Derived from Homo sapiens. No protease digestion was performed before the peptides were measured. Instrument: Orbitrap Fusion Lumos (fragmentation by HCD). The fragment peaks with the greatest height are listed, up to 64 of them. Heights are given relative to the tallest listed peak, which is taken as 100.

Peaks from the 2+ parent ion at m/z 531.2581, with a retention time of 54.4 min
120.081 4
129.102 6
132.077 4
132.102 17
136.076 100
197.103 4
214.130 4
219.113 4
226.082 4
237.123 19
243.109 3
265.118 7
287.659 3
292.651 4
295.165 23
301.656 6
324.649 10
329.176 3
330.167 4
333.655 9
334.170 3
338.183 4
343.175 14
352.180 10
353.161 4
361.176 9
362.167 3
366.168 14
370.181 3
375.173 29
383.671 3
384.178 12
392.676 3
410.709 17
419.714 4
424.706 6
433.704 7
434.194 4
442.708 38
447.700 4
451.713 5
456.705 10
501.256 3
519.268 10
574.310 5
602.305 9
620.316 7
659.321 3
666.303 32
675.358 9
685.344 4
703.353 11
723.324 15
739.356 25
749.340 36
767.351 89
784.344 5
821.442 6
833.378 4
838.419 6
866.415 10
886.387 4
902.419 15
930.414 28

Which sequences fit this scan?
1. GRFGTM[+15.9949]TYL 99%

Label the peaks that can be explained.
132.102  y1
295.165  y2
214.130  b2
519.268  b5
666.303  b6
333.655  b6++
767.351  b7
384.178  b7++
930.414  b8
197.103  b2-NH3
501.256  b5-H2O
602.305  b6-CH4SO
324.649  b6-H2O++
703.353  b7-CH4SO
749.340  b7-H2O
375.173  b7-H2O++
866.415  b8-CH4SO
456.705  b8-H2O++
739.356  a7
902.419  a8
237.123  TY-CO internal
265.118  TY internal
120.081  immonium F
136.076  immonium Y

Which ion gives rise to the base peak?
m/z 136.076: immonium Y, the immonium ion of tyrosine.

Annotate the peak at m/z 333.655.
The peak at m/z 333.655 is the ion b6++, which here means the first 6 residues (GRFGTM), charge 2+.